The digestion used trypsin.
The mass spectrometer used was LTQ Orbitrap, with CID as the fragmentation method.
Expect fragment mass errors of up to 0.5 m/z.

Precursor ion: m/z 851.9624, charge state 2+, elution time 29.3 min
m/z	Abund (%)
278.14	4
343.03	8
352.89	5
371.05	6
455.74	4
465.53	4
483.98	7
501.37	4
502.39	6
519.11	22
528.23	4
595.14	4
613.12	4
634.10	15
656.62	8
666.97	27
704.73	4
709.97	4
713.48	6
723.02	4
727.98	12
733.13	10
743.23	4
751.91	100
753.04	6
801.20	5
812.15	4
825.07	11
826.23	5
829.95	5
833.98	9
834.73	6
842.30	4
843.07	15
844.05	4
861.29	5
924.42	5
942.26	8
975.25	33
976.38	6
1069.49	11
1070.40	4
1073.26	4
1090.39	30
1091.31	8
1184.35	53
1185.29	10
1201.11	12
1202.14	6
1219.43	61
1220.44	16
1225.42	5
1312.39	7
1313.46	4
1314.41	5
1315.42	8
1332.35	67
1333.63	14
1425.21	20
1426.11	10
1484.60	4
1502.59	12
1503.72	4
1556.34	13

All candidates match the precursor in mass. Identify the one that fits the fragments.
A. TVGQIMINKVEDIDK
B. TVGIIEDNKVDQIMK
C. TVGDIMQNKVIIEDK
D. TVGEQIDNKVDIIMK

B, peptide TVGIIEDNKVDQIMK.

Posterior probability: 99%
Ion assignments: 278.14 [y2] | 343.03 [a4] | 352.89 [b4-H2O] | 371.05 [b4] | 483.98 [b5] | 519.11 [y4] | 595.14 [b6-H2O] | 613.12 [b6] | 634.10 [y5] | 656.62 [b12++] | 666.97 [y11++] | 727.98 [b7] | 733.13 [y6] | 751.91 [y13++] | 801.20 [y14++] | 825.07 [b8-NH3] | 826.23 [b8-NH3 isotope] | 842.30 [b8] | 843.07 [p-H2O++] | 861.29 [y7] | 942.26 [a9] | 975.25 [y8] | 976.38 [y8 isotope] | 1069.49 [b10] | 1070.40 [b10 isotope] | 1073.26 [y9-NH3] | 1090.39 [y9] | 1091.31 [y9 isotope] | 1184.35 [b11] | 1185.29 [b11 isotope] | 1219.43 [y10] | 1220.44 [y10 isotope] | 1312.39 [b12] | 1313.46 [b12 isotope] | 1314.41 [y11-H2O] | 1315.42 [y11-NH3] | 1332.35 [y11] | 1484.60 [y13-H2O] | 1502.59 [y13] | 1503.72 [y13 isotope] | 1556.34 [b14]